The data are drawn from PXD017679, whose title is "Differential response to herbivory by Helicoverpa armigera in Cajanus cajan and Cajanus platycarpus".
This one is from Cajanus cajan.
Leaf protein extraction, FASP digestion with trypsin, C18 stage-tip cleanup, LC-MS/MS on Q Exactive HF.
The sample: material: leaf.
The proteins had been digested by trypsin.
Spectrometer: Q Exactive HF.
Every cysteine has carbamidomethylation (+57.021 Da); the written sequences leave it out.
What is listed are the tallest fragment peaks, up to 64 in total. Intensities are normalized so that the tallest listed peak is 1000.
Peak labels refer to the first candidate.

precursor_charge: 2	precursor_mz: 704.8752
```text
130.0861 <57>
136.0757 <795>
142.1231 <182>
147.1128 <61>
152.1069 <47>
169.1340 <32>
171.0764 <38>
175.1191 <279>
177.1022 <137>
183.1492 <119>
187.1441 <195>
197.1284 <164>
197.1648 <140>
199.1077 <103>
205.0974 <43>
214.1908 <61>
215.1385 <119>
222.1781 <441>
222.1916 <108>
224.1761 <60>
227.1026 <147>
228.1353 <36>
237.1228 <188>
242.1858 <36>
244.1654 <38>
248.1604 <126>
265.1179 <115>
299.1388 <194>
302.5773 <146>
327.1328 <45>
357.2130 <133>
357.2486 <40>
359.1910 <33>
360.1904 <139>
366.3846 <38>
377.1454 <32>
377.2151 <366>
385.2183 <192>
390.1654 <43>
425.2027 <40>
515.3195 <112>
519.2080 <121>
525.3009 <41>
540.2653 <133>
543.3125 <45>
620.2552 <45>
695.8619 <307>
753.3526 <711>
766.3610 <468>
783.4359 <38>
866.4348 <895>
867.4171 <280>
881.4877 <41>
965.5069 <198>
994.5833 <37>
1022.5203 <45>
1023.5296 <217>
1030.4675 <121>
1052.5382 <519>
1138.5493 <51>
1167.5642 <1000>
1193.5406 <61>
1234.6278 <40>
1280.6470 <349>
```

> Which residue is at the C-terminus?
Arginine, symbol R.

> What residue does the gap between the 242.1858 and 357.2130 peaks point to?
For a gap of 115.0272, the match is aspartate (D), with residue mass 115.0269.

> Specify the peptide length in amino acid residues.
13 residues long.

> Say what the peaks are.
y1 +R 175.1191, y3 +TT 377.2151, y7 753.3526, y8 +L 866.4348, y9 +V 965.5069, y10 +S 1052.5382, y11 +D 1167.5642, y12 +I 1280.6470, b2 +KI 242.1858, b3 +D 357.2130, b5 +SV 543.3125, b12 1234.6278, y3-17 360.1904, b2-18 224.1761, b5-18 525.3009, a2 214.1908, a5 515.3195, precursor-18^2 695.8619, int(GF-28) 177.1022, int(GF) 205.0974, int(LGG) 228.1353, int(GGFD) 377.1454

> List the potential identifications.
KIDSVLGGFDTTR
Match confidence: 99%

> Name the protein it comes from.
Prolyl endopeptidase (KK1_008197, A0A151U831), residues 476 to 488.